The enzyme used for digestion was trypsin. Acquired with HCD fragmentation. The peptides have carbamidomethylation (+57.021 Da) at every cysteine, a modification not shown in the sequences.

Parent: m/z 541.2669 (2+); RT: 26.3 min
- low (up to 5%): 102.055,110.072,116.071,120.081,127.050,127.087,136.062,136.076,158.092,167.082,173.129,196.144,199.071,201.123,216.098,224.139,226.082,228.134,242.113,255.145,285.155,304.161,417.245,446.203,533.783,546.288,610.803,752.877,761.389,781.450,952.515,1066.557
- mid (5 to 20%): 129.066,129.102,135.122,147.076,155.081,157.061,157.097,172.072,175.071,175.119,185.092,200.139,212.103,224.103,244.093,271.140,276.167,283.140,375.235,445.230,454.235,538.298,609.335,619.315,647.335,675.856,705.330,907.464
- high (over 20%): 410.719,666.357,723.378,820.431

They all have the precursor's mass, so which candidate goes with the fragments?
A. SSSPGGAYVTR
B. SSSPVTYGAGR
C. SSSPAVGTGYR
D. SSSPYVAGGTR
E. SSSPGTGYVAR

SSSPGGAYVTR, choice A. Matched b and y ion counts: 12 for A, 7 for B, 7 for C, 8 for D and 8 for E.

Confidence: 99%
Fragment ions: y1 (175.12), y2 (276.17), y3 (375.24), y4 (538.30), y5 (609.34), y6 (666.36), y7 (723.38), y8 (820.43), y8^2 (410.72), y9 (907.46), y9^2 (454.24), b2 (175.07), y1-17 (158.09), y9-18^2 (445.23), b2-18 (157.06), b3-18 (244.09), a2 (147.08), int PG-28 (127.09), int GA (129.07), int PG (155.08), int SP-28 (157.10), int SP-18 (167.08), int VT-28 (173.13), int SP (185.09), int VT (201.12), int PGG (212.10), int SPG-18 (224.10), int SPG (242.11), int PGGA (283.14), int PGGAY (446.20), Imm-Y (136.08)